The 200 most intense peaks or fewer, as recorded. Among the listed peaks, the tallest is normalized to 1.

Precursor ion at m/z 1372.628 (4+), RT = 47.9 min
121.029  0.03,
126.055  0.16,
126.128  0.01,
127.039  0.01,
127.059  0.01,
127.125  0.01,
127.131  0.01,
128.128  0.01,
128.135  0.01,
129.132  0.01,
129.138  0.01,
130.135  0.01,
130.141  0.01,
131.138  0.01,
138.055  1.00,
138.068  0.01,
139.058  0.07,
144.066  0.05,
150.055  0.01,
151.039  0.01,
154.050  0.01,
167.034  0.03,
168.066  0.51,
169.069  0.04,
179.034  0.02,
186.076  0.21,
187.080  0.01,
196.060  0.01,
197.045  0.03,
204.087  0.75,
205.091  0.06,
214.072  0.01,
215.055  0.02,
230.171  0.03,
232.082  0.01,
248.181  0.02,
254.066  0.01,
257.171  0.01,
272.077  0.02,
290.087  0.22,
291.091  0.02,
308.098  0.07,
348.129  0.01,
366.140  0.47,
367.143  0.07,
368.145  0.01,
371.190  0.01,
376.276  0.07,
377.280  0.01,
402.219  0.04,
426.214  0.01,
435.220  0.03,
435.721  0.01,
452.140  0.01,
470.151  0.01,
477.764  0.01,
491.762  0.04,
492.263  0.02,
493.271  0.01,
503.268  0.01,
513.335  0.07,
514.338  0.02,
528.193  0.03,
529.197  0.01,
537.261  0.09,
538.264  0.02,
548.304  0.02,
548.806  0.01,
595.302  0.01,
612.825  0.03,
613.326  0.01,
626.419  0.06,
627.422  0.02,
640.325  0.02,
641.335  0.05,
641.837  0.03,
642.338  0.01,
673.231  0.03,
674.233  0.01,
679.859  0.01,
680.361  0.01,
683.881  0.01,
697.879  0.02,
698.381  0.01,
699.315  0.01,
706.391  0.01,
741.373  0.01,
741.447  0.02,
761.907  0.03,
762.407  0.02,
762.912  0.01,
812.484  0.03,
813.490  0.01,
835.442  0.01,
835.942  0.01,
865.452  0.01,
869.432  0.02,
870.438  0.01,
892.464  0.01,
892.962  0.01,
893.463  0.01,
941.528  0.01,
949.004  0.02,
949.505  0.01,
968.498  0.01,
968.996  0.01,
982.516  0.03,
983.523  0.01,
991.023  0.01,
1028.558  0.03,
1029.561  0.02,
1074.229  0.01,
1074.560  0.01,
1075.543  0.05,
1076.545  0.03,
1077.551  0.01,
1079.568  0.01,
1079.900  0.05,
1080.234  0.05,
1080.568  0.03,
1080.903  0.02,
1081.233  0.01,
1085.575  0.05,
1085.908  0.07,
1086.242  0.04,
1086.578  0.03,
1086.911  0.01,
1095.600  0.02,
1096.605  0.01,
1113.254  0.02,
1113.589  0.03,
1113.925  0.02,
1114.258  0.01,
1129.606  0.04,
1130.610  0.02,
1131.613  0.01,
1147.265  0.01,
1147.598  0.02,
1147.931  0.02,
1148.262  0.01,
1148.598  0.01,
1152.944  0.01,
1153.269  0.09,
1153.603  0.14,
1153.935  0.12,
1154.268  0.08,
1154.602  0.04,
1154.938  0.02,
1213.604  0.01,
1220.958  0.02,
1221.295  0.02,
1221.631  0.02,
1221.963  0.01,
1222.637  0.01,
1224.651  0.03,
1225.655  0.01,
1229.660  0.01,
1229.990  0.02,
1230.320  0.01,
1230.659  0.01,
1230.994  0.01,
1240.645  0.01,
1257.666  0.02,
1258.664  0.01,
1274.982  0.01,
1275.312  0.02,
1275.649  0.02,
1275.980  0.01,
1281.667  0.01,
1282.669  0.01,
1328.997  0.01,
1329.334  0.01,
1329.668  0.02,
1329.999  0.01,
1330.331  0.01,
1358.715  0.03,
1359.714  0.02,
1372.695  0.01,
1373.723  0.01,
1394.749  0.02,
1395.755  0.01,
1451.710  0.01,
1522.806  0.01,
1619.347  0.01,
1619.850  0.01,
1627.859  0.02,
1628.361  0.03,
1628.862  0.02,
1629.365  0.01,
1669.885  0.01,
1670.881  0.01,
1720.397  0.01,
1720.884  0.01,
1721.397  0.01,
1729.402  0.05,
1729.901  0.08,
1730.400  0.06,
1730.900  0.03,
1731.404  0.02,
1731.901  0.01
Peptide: (tmt)-GDTHTQILEGLQFNLTQTSEADIHK(tmt) carrying about 2232 Da of N-glycan of unsettled composition, taking the precursor as the M+1 isotope peak, probability 0.90
Precursor neutral mass: 5486.483 Da
Fragment annotation:
126.128 tag reporter
127.125 tag reporter
127.131 tag reporter
128.128 tag reporter
128.135 tag reporter
129.132 tag reporter
129.138 tag reporter
130.135 tag reporter
130.141 tag reporter
131.138 tag reporter
138.055 ox HexNAc fragment
139.058 ox HexNAc fragment M+1
144.066 ox HexNAc fragment
168.066 ox HexNAc-2H2O
169.069 ox HexNAc-2H2O M+1
186.076 ox HexNAc-H2O
187.080 ox HexNAc-H2O M+1
204.087 ox HexNAc
205.091 ox HexNAc M+1
230.171 whole tag
366.140 ox HexHexNAc
367.143 ox HexHexNAc M+1
368.145 ox HexHexNAc M+2
376.276 y1
377.280 y1 M+1
402.219 b2
426.214 b6-H2O^2+
435.220 b6^2+
435.721 b6^2+ M+1
491.762 b7^2+
492.263 b7^2+ M+1
513.335 y2
514.338 y2 M+1
528.193 ox Hex2HexNAc
529.197 ox Hex2HexNAc M+1
548.304 b8^2+
548.806 b8^2+ M+1
612.825 b9^2+
613.326 b9^2+ M+1
626.419 y3
627.422 y3 M+1
640.325 b4
641.335 b10^2+
641.837 b10^2+ M+1
642.338 b10^2+ M+2
679.859 y10^2+
680.361 y10^2+ M+1
697.879 b11^2+
698.381 b11^2+ M+1
741.373 b5
741.447 y4
761.907 b12^2+
762.407 b12^2+ M+1
762.912 b12^2+ M+2
812.484 y5
813.490 y5 M+1
835.442 b13^2+
835.942 b13^2+ M+1
869.432 b6
870.438 b6 M+1
892.464 b14^2+
892.962 b14^2+ M+1
893.463 b14^2+ M+2
941.528 y6
949.004 b15^2+
949.505 b15^2+ M+1
982.516 b7
983.523 b7 M+1
1028.558 y7
1029.561 y7 M+1
1085.575 Y0^3+
1085.908 Y0^3+ M+1
1086.242 Y0^3+ M+2
1086.578 Y0^3+ M+3
1095.600 b8
1096.605 b8 M+1
1129.606 y8
1130.610 y8 M+1
1131.613 y8 M+2
1153.269 Y1^3+
1153.603 Y1^3+ M+1
1153.935 Y1^3+ M+2
1154.268 Y1^3+ M+3
1220.958 Y2^3+
1221.295 Y2^3+ M+1
1221.631 Y2^3+ M+2
1221.963 Y2^3+ M+3
1224.651 b9
1225.655 b9 M+1
1240.645 y9-NH3
1257.666 y9
1258.664 y9 M+1
1281.667 b10
1282.669 b10 M+1
1358.715 y10
1359.714 y10 M+1
1394.749 b11
1395.755 b11 M+1
1522.806 b12
1627.859 Y0^2+
1628.361 Y0^2+ M+1
1628.862 Y0^2+ M+2
1629.365 Y0^2+ M+3
1669.885 b13
1670.881 b13 M+1
1729.402 Y1^2+
1729.901 Y1^2+ M+1
1730.400 Y1^2+ M+2
1730.900 Y1^2+ M+3

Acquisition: The sample derives from Mus musculus. Recorded for this sample: strain: NOD; fraction: HiRIEF fraction 02. The protein sample was treated with trypsin for digestion. Acquired on Q Exactive HF with HCD.